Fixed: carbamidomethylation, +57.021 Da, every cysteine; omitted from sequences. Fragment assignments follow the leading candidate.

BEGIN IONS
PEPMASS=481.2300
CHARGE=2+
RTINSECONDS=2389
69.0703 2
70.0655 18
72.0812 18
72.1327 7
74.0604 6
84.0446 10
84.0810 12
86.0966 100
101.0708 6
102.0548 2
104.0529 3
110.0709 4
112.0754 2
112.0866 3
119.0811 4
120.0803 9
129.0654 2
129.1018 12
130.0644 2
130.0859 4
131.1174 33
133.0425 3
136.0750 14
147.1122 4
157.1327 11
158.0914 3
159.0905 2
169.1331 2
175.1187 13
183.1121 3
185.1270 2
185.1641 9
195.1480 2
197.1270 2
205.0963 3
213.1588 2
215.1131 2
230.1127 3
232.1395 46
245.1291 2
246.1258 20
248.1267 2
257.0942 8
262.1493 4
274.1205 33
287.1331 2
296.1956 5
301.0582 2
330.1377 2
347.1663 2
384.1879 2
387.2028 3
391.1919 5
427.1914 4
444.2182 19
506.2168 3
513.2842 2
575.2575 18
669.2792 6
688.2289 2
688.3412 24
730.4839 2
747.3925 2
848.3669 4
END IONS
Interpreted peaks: y1 175.12; y2 232.14; y3 347.17; y4 444.22; y5 575.26; y6 688.34; y7 848.37; b2 274.12; b3 387.20; y1-NH3 158.09; y2-NH3 215.11; y3-NH3 330.14; y4-NH3 427.19; a2 246.13; int(IM) 245.13; P immonium 70.07; L/I immonium 86.10; M immonium 104.05; R-NH3 immonium 112.09; C(cam) immonium 133.04
Possible sequences:
1. LCIMPDGR	0.99
Modifications: only the fixed ones
Bonds covered: 7 of 7
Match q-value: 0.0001
Residues whose order the peaks leave open: none

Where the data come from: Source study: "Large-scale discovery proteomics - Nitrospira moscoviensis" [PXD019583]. Sampled organism(s): Nitrospira moscoviensis. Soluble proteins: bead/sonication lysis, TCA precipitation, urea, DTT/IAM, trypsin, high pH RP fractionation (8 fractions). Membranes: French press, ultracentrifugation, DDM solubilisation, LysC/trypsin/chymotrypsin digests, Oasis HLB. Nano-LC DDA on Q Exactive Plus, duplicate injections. Sample details: run type: fraction series; strain: M-1; genome: NZ_CP011801.1; material: cells; medium: NOB mineral salts medium with nitrite; setting: membrane bioreactor, steady state; extract: soluble protein fraction, high pH reversed-phase fractionated; fraction: high pH fraction 4. Cleaved with trypsin.